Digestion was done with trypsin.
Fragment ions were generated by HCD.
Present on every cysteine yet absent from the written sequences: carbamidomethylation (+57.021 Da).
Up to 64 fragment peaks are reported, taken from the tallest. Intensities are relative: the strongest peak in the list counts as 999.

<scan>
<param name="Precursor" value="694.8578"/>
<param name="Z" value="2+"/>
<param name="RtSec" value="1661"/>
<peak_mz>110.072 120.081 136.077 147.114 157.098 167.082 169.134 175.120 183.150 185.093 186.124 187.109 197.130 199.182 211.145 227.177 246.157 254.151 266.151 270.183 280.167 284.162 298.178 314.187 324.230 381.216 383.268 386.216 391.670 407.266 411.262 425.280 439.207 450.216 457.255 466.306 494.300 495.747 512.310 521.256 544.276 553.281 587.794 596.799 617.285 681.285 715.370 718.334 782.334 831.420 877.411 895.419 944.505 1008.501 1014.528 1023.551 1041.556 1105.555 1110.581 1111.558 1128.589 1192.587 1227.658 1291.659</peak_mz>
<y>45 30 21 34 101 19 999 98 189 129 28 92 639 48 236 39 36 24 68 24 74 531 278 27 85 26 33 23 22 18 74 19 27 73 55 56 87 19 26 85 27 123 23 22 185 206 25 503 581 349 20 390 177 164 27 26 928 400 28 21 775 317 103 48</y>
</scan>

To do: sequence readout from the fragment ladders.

The precursor appears at m/z 694.8578 with charge 2+; its neutral mass is 1387.701 Da.

y series, C-terminal residue first, counted from water plus a proton (19.018):
y1 175.120: +156.102 = R
y2 246.157: +71.037 = A
y4 450.216: +204.059 = a gap (could be G + M(+15.99), in either order)
y5 521.256: +71.040 = A
y6 681.285: +160.029 = C(+57.02)
y7 782.334: +101.049 = T
y8 895.419: +113.085 = L/I
y9 1008.501: +113.082 = L/I
y10 1105.555: +97.054 = P
y11 1192.587: +87.032 = S
y12 1291.659: +99.072 = V
Step from the last y ion to MH+: 97.05 = P

b ions read from the N-terminal end; the starting point is a proton (1.007):
b2 197.130: +196.123 = a gap (could be P + V, in either order)
b3 284.162: +87.032 = S
b4 381.216: +97.054 = P
b5 494.300: +113.084 = L/I

Putting the steps together: PVSPLLTCA[204.059 Da]AR. This is not a full sequence. Leu and Ile weigh the same, so both are written L.

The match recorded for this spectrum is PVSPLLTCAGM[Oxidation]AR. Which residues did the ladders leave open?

Gap 204.059 -> GM[Oxidation] (204.057)
Calculated mass 1387.695 Da; observed 1387.701 Da.

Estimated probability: 99%
Assigned peaks: a2 (169.134), y10-CH4SO (1041.556), y11-CH4SO (1128.589), b2 (197.130), y7 (782.334), b3 (284.162), y7-CH4SO (718.334), y10 (1105.555), y8 (895.419), y8-CH4SO (831.420), y11 (1192.587), internal SPL (298.178), internal PL (211.145), y6 (681.285), internal PL-CO (183.150), y6-CH4SO (617.285), y9-CH4SO (944.505), y9 (1008.501), internal SP (185.093), y10(2+) (553.281), y12-CH4SO (1227.658), internal SP-CO (157.098), y1 (175.120), internal VS (187.109), b5 (494.300), internal PLL (324.230), y5 (521.256), internal SPL-H2O (280.167), internal SPLL (411.262), y4 (450.216), b3-H2O (266.151), a5 (466.306), y5-CH4SO (457.255), y12 (1291.659), internal LL-CO (199.182), internal LL (227.177), y2 (246.157), y10-H2O(2+) (544.276), y8-H2O(2+) (439.207), b4 (381.216), y11-H2O(2+) (587.794), y4-CH4SO (386.216), y11(2+) (596.799), y7(2+) (391.670), y8-H2O (877.411), internal PLLT (425.280), y9-H2O(2+) (495.747), internal SP-H2O (167.082)